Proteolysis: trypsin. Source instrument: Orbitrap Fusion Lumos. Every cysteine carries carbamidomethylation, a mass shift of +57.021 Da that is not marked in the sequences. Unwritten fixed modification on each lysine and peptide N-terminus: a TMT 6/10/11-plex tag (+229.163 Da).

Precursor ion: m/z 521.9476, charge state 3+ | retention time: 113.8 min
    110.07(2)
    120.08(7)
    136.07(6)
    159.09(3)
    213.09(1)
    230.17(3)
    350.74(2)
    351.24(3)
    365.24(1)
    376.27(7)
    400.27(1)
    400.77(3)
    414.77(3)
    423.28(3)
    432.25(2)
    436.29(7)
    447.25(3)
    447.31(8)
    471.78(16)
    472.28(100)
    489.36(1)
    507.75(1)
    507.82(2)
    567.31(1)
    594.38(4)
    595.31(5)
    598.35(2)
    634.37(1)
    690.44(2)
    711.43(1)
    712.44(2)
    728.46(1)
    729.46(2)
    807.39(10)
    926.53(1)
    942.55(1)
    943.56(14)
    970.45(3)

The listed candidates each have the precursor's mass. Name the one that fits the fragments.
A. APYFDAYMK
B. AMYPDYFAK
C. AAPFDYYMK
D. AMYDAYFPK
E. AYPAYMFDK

AMYPDYFAK, option B.

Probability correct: 0.99
Explained peaks:
mz,ion
807.39,b5
447.31,y2
376.27,y1
120.08,imm. F
136.07,imm. Y
595.31,b3
594.38,y3
230.17,intact tag
970.45,b6
432.25,b2
567.31,a3